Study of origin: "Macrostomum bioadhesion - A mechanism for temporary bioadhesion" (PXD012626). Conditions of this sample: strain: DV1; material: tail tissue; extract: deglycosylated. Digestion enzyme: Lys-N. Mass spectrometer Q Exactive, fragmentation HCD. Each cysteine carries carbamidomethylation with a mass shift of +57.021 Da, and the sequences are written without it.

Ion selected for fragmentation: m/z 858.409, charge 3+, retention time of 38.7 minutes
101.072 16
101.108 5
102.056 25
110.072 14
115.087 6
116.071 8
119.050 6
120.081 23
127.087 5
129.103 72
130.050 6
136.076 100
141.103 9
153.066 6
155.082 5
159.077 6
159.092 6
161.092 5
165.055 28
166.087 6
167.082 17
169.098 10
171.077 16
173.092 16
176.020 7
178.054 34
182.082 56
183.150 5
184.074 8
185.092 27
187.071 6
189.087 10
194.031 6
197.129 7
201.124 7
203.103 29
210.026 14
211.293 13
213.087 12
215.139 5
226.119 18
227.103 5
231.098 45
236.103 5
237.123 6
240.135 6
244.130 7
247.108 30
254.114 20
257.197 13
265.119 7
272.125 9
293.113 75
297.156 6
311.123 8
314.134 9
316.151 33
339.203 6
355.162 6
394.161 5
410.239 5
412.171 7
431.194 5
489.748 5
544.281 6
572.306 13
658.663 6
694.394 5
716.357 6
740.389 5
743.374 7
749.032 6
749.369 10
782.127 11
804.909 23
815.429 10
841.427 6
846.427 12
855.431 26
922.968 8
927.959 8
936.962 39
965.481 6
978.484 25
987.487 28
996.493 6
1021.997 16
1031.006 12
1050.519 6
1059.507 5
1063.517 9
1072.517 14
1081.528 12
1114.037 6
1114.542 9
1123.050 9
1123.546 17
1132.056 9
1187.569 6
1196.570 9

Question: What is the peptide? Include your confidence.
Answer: {"KKEADGSVYITRMETYTSTTEY": "99%"}

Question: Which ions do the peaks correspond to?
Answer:
101.108  a1
102.056  E immonium
129.103  b2 2+
136.076  Y immonium
159.077  int AD-CO
161.092  int TS-CO
171.077  int TS-H2O
182.082  y1
185.092  int TT-H2O
187.071  int AD
189.087  int TS
197.129  int IT-H2O
203.103  int TT
213.087  int ET-H2O
215.139  int IT
226.119  int GSV-H2O
231.098  int ET
237.123  int TY-CO
244.130  int GSV
247.108  int TY-H2O
257.197  b2
265.119  int TY
293.113  y2-H2O
311.123  y2
394.161  y3-H2O
412.171  y3
489.748  b9 2+
572.306  b5
716.357  b7
740.389  b13 2+
804.909  b14 2+
815.429  b8
846.427  b15-H2O 2+
855.431  b15 2+
927.959  b16-H2O 2+
936.962  b16 2+
978.484  b9
987.487  b17 2+
1021.997  b18-H2O 2+
1031.006  b18 2+
1072.517  b19-H2O 2+
1081.528  b19 2+
1123.050  b20-H2O 2+
1123.546  b20-NH3 2+
1132.056  b20 2+
1187.569  b21-H2O 2+
1196.570  b21 2+

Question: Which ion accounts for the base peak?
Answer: The m/z 136.076 peak is Y immonium, meaning the immonium ion of tyrosine.

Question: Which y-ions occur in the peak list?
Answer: y1, y2 and y3.

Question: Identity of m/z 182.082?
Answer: m/z 182.082 represents y1, namely the last residue (Y), charge 1+.

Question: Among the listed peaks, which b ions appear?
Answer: b2, b5, b7, b8, b9, b13, b14, b15, b16, b17, b18, b19, b20 and b21.